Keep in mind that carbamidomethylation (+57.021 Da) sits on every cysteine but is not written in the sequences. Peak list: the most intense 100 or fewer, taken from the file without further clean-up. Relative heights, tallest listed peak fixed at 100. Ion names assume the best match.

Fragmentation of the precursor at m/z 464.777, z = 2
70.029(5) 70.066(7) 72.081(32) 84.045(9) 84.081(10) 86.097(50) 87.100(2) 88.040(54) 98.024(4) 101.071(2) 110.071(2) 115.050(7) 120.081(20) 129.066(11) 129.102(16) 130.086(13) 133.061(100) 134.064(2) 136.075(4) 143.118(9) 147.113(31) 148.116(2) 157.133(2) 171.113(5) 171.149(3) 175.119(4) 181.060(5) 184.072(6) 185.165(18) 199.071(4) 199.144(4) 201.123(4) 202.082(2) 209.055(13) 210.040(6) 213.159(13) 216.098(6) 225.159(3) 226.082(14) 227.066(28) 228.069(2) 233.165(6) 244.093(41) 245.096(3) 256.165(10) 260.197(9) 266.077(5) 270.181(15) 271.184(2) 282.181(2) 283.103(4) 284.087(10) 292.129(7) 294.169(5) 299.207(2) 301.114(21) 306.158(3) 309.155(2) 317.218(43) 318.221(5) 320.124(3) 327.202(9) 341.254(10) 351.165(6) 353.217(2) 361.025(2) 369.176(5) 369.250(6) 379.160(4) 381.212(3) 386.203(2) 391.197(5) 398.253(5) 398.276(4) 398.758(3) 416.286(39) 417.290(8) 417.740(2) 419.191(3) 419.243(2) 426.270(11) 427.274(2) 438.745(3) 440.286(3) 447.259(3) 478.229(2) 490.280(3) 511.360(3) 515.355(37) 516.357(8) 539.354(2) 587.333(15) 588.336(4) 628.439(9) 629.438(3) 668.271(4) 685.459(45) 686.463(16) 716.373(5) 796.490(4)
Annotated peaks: 147.113 is y1+; 260.197 is y2+; 317.218 is y3+; 416.286 is y4+; 515.355 is y5+; 628.439 is y6+; 685.459 is y7+; 244.093 is b2+; 301.114 is b3+; 129.102 is y1-H2O+; 130.086 is y1-NH3+; 299.207 is y3-H2O+; 398.276 is y4-H2O+; 796.490 is y8-NH3+; 226.082 is b2-H2O+; 227.066 is b2-NH3+; 283.103 is b3-H2O+; 284.087 is b3-NH3+; 88.040 is a1+; 216.098 is a2+; 143.118 is internal-GI-CO; 171.113 is internal-GI; 171.149 is internal-VV-CO; 185.165 is internal-IV-CO; 199.144 is internal-VV; 213.159 is internal-IV; 256.165 is internal-VVG; 270.181 is internal-GIV; 369.250 is internal-GIVV; 72.081 is imm(V); 84.045 is imm(Q-NH3); 84.081 is imm(K-NH3); 86.097 is imm(L/I); 101.071 is imm(Q); 87.100 is imm(L/I) iso1; 148.116 is y1+ iso1; 228.069 is b2-NH3+ iso1; 245.096 is b2+ iso1; 271.184 is internal-GIV iso1; 318.221 is y3+ iso1; 417.290 is y4+ iso1; 516.357 is y5+ iso1; 629.438 is y6+ iso1; 686.463 is y7+ iso1
Assignment: DQGIVVGIK, probability 99%
Chemical formula: C41H73N11O13
Monoisotopic mass: 927.5389 Da
Backbone bonds with an ion: 7 of 8
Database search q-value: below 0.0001
Source protein: Fructose-bisphosphate aldolase (aldob, A0A8C4EGH7)
Location: 148-156
Protein's organism: Dicentrarchus labrax
Residues whose order the peaks leave open: D1-Q2

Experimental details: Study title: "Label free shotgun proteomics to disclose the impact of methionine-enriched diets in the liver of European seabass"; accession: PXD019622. The sample originates from Dicentrarchus labrax. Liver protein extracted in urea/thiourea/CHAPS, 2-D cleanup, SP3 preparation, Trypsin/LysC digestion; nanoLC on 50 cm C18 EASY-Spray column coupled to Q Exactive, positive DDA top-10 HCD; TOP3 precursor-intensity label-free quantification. Experimental condition: material: liver; time: 85 days of feeding. Digestion protease: trypsin. Run on Q Exactive.